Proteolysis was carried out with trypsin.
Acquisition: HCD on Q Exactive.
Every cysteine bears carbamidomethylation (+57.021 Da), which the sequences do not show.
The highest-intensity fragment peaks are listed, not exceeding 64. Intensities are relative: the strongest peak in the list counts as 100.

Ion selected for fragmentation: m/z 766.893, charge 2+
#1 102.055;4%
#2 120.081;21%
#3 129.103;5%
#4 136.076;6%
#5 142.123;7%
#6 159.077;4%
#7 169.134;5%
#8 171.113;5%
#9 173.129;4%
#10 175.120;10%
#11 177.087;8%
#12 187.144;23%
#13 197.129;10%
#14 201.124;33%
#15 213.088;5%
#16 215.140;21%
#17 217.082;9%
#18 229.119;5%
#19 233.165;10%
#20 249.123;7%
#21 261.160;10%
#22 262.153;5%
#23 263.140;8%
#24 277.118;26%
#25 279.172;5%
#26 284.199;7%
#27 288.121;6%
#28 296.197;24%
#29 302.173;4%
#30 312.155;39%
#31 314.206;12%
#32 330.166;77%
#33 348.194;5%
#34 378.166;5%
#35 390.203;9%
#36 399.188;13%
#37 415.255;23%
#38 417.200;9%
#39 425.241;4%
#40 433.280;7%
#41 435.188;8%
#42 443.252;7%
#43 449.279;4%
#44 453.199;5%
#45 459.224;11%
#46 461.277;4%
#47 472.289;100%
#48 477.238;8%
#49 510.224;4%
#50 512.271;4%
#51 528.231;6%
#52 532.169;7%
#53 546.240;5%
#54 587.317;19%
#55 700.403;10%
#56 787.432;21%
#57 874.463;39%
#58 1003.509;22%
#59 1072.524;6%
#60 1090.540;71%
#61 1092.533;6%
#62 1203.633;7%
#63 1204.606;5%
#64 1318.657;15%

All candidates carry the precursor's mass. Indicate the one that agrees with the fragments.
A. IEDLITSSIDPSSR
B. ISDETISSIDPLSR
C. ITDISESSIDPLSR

Choose C, ITDISESSIDPLSR. Matching the b and y ions to the spectrum gives 2 for A, 9 for B and 14 for C.

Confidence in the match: confident, 99%
Peak identities: 472.289 (y4) | 330.166 (b3) | 1090.540 (y10) | 312.155 (b3-H2O) | 874.463 (y8) | 201.124 (internal IS) | 187.144 (a2) | 415.255 (a4) | 1003.509 (y9) | 215.140 (b2) | 787.432 (y7) | 587.317 (y5) | 1318.657 (y12) | 700.403 (y6) | 175.120 (y1) | 197.129 (b2-H2O) | 217.082 (internal TD) | 417.200 (internal TDIS) | 443.252 (b4) | 1203.633 (y11) | 1072.524 (y10-H2O) | 229.119 (internal DI) | 213.088 (internal DP) | 262.153 (y2) | 102.055 (immonium E) | 425.241 (b4-H2O) | 173.129 (internal IS-CO) | 512.271 (b5-H2O) | 302.173 (a3)